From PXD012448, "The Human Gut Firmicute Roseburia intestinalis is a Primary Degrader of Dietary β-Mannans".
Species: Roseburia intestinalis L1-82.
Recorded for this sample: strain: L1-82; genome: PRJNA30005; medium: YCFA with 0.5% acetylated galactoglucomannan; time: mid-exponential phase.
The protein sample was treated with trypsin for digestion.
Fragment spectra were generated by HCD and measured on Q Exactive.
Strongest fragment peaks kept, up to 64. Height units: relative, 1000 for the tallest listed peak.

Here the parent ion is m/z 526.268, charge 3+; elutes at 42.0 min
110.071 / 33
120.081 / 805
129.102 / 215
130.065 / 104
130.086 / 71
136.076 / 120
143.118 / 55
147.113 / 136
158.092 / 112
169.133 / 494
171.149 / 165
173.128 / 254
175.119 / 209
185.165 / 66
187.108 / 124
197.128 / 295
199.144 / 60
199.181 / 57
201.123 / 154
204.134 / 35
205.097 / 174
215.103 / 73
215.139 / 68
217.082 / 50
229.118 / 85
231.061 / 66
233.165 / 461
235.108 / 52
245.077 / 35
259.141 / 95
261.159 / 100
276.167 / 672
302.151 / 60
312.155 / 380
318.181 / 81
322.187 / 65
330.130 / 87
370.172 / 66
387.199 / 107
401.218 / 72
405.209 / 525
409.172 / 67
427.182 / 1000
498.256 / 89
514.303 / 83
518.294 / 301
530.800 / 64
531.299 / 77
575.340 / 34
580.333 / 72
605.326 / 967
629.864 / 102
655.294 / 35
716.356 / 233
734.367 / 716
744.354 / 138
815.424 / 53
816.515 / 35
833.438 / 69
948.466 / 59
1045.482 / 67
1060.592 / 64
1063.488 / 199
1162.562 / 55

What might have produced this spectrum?
FGIPVDDVESIETR - very strong, 99%

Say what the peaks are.
- 175.119: y1
- 276.167: y2
- 405.209: y3
- 518.294: y4
- 605.326: y5
- 734.367: y6
- 833.438: y7
- 948.466: y8
- 1063.488: y9
- 1162.562: y10
- 205.097: b2
- 318.181: b3
- 514.303: b5
- 744.354: b7
- 158.092: y1-NH3
- 259.141: y2-NH3
- 387.199: y3-H2O
- 716.356: y6-H2O
- 815.424: y7-H2O
- 1045.482: y9-H2O
- 169.133: internal PV-CO
- 173.128: internal SI-CO
- 187.108: internal VD-CO
- 197.128: internal PV
- 201.123: internal SI
- 215.103: internal VD
- 217.082: internal ES
- 229.118: internal VE
- 231.061: internal DD
- 312.155: internal PVD
- 330.130: internal VDD
- 427.182: internal PVDD
- 655.294: internal PVDDVE
- 120.081: imm F